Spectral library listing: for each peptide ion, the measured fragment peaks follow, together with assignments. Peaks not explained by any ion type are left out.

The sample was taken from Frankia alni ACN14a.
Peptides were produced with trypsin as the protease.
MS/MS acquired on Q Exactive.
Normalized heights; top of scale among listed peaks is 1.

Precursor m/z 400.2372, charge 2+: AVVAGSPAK
- 70.066  0.08 Imm-P
- 72.082  0.52 Imm-V
- 84.081  0.04 Imm-K-NH3
- 129.103  0.10 y1-H2O
- 130.087  0.01 y1-NH3
- 143.118  1.00 a2
- 147.113  0.08 y1
- 169.098  0.03 internal PA
- 171.113  0.60 b2
- 171.149  0.04 internal VV-CO
- 199.145  0.01 internal VV
- 218.151  0.03 y2
- 270.180  0.08 b3
- 297.191  0.04 y3-H2O
- 315.204  0.33 y3
- 402.236  0.04 y4
- 441.247  0.05 y5-H2O
- 459.256  0.22 y5
- 512.286  0.03 y6-H2O
- 530.294  0.35 y6
- 611.357  0.02 y7-H2O
- 629.363  0.24 y7
Posterior probability: 99%

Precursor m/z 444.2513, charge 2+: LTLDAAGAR
- 74.061  0.03 Imm-T
- 86.097  1.00 Imm-L/I
- 157.109  0.01 y1-H2O
- 158.093  0.03 y1-NH3
- 175.119  0.17 y1
- 187.144  0.49 a2
- 197.129  0.14 b2-H2O
- 201.124  0.04 internal LD-CO
- 215.139  0.27 b2
- 229.117  0.05 internal LD
- 246.157  0.03 y2
- 286.151  0.02 y3-NH3
- 300.157  0.02 internal LDA
- 303.178  0.08 y3
- 310.213  0.03 b3-H2O
- 330.166  0.02 internal TLD
- 357.187  0.02 y4-NH3
- 371.195  0.01 internal LDAA
- 374.214  0.12 y4
- 560.279  0.42 y6
- 673.363  0.39 y7
- 774.412  0.07 y8
Posterior probability: 99%

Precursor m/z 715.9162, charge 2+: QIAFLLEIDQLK
- 101.071  0.12 a1
- 120.081  1.00 Imm-F
- 129.102  0.16 y1-H2O
- 147.113  0.16 y1
- 191.118  0.07 internal AF-CO
- 199.180  0.13 internal LL-CO
- 201.124  0.11 internal ID-CO
- 214.155  0.95 a2
- 219.113  0.08 internal AF
- 224.140  0.22 b2-H2O
- 225.122  0.08 b2-NH3
- 227.175  0.09 internal LL
- 229.119  0.08 internal ID
- 233.165  0.09 internal FL-CO
- 242.150  0.35 b2
- 244.092  0.13 internal DQ
- 260.197  0.10 y2
- 261.159  0.08 internal FL
- 295.176  0.21 b3-H2O
- 296.159  0.20 b3-NH3
- 313.187  0.23 b3
- 332.197  0.13 internal IAF
- 356.220  0.08 internal LLE
- 357.177  0.15 internal IDQ
- 370.247  0.08 y3-H2O
- 371.229  0.14 y3-NH3
- 388.256  0.16 y3
- 442.245  0.10 b4-H2O
- 443.229  0.26 b4-NH3
- 503.284  0.28 y4
- 555.333  0.07 b5-H2O
- 556.319  0.10 b5-NH3
- 616.368  0.24 y5
- 668.417  0.07 b6-H2O
- 706.914  0.14 parent-H2O^2
- 707.416  0.17 parent-H2O^2 M+1
- 745.410  0.35 y6
- 797.459  0.09 b7-H2O
- 858.494  0.50 y7
- 971.577  0.30 y8
- 1118.646  0.19 y9
- 1189.685  0.34 y10
Posterior probability: 99%

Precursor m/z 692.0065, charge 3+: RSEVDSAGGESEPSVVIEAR
- 157.098  0.04 internal PS-CO
- 167.082  0.05 internal PS-H2O
- 175.119  0.09 y1
- 185.092  0.09 internal PS
- 187.071  0.05 internal GE
- 189.087  0.02 internal SE-CO
- 199.071  0.12 internal SE-H2O
- 217.082  0.08 internal SE
- 244.094  0.05 internal GGE
- 246.156  0.13 y2
- 266.150  0.06 internal PSV-H2O
- 284.161  0.06 internal PSV
- 364.173  0.04 b7-H2O^2
- 373.179  0.06 b3
- 375.198  0.06 y3
- 383.230  0.04 internal PSVV
- 401.689  0.05 b8^2
- 435.756  0.23 y8^2
- 472.251  0.05 b4
- 488.282  0.12 y4
- 529.230  0.02 b11-H2O^2
- 587.276  0.12 b5
- 587.355  0.19 y5
- 593.758  0.03 b12-H2O^2
- 656.302  0.04 b6-H2O
- 674.310  0.09 b6
- 686.420  0.14 y6
- 717.357  0.04 a7
- 745.348  0.20 b7
- 773.454  0.19 y7
- 802.369  0.17 b8
- 852.495  0.03 y8-H2O
- 859.391  0.19 b9
- 870.504  1.00 y8
- 960.435  0.05 a10
- 988.435  0.21 b10
- 999.549  0.07 y9
- 1057.457  0.13 b11-H2O
- 1075.467  0.08 b11
- 1086.577  0.10 y10
- 1176.511  0.12 a12
- 1204.508  0.26 b12
Posterior probability: 99%

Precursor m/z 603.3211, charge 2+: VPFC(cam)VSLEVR
- 86.097  0.33 Imm-L/I
- 120.081  0.39 Imm-F
- 133.043  0.03 Imm-C(cam)
- 158.092  0.04 y1-NH3
- 169.134  0.36 a2
- 175.119  0.29 y1
- 197.129  0.34 b2
- 217.134  0.65 internal PF-CO
- 245.129  0.39 internal PF
- 257.163  0.04 y2-NH3
- 274.188  0.43 y2
- 308.106  0.09 internal FC(cam)
- 344.198  0.05 b3
- 403.230  0.05 y3
- 405.159  0.33 internal PFC(cam)
- 431.727  0.04 y7^2
- 476.235  0.04 a4
- 504.228  0.13 b4
- 505.258  0.05 y8^2
- 516.317  0.10 y4
- 553.787  0.73 y9^2
- 702.416  0.53 y6
- 862.446  1.00 y7
- 1009.514  0.82 y8
- 1106.564  0.17 y9
Posterior probability: 99%

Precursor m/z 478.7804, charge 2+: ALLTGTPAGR
- 70.066  0.07 Imm-P
- 86.097  1.00 Imm-L/I
- 112.087  0.02 Imm-R-NH3
- 157.134  0.84 a2
- 158.093  0.02 y1-NH3
- 175.119  0.12 y1
- 185.129  0.81 b2
- 187.144  0.11 internal LT-CO
- 197.129  0.02 internal LT-H2O
- 199.180  0.04 internal LL-CO
- 215.139  0.16 internal LT
- 227.176  0.01 internal LL
- 232.140  0.03 y2
- 298.214  0.09 b3
- 321.173  0.06 y7-H2O^2
- 377.714  0.11 y8-H2O^2
- 383.205  0.08 y4-NH3
- 399.260  0.03 b4
- 400.231  0.29 y4
- 469.773  0.02 parent-H2O^2
- 501.278  0.09 y5
- 540.290  0.06 y6-H2O
- 558.300  0.53 y6
- 641.338  0.08 y7-H2O
- 659.348  0.70 y7
- 772.432  0.28 y8
Posterior probability: 99%